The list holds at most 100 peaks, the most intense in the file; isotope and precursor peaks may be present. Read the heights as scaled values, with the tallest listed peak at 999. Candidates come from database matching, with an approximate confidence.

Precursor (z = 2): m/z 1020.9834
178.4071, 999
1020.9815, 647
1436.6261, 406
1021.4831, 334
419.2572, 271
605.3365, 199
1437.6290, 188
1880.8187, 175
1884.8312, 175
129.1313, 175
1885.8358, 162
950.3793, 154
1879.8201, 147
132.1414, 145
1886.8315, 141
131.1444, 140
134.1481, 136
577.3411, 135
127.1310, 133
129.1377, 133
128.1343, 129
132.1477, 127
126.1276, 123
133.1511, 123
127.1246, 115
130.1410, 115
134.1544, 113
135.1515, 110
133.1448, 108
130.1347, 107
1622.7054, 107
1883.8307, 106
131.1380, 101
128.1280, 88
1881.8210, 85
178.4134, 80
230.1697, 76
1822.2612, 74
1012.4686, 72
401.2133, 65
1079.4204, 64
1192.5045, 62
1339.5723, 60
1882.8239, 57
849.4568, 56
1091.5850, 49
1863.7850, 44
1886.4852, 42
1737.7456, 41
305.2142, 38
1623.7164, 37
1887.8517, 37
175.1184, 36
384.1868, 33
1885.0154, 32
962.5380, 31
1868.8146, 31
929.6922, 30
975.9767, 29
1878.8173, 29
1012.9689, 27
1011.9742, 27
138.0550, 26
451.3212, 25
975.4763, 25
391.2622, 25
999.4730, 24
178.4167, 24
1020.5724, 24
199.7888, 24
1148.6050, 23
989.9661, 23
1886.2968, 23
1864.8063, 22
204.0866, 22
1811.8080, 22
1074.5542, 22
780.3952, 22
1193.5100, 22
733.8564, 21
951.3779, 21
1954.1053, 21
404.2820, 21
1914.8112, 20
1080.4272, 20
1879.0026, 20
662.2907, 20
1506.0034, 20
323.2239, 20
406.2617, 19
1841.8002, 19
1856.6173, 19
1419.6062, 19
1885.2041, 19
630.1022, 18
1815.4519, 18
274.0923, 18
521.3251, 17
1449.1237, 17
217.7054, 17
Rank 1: (tmtpro)-NWPFLEGC(cam)AC(cam)TPER [very high]
Mods: a TMTpro tag on the N-terminus, carbamidomethylation on C8 and carbamidomethylation on C10; Mass error: +0.2 ppm; Cleavages seen: 10 of 13; Precursor neutral mass: 2039.952 Da; Stretches of unproven order: C8-A9, C10-T11, P12-E13
What each peak is:
precursor++	1020.9815
y(12)+	1436.6261
precursor++ 13C	1021.4831
b(1)+	419.2572
b(2)+	605.3365
y(12)+ 13C	1437.6290
tag reporter	129.1313
y(8)+	950.3793
tag reporter	132.1414
tag reporter	131.1444
tag reporter	134.1481
a(2)+	577.3411
tag reporter	127.1310
tag reporter	129.1377
tag reporter	128.1343
tag reporter	132.1477
tag reporter	126.1276
tag reporter	133.1511
tag reporter	127.1246
tag reporter	130.1410
tag reporter	134.1544
tag reporter	135.1515
tag reporter	133.1448
tag reporter	130.1347
y(13)+	1622.7054
tag reporter	131.1380
tag reporter	128.1280
precursor-NH3++	1012.4686
y(3)+	401.2133
y(9)+	1079.4204
y(10)+	1192.5045
y(11)+	1339.5723
b(4)+	849.4568
b(6)+	1091.5850
cleaved tag	305.2142
y(13)+ 13C	1623.7164
y(1)+	175.1184
y(3)-NH3+	384.1868
b(5)+	962.5380
precursor-NH3++ 13C	1012.9689
precursor-H2O++	1011.9742
a(1)+	391.2622
b(7)+	1148.6050
b(6)-NH3+	1074.5542
y(10)+ 13C	1193.5100
y(8)+ 13C	951.3779
y(9)+ 13C	1080.4272
y(5)+	662.2907
y(12)-NH3+	1419.6062

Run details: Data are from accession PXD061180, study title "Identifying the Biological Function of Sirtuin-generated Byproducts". Species of origin: Homo sapiens. Recorded for this sample: strain: HCT116; material: cell lysate; extract: soluble fraction after 48-58 °C heat gradient; multiplexed treatments: water control, O-acetyl-ADP-ribose, ADP-ribose, nicotinamide, NAD, AMP (1 mM each). The proteins underwent trypsin digestion. Mass spectrometer: Orbitrap Fusion Lumos. Fragmentation method: HCD.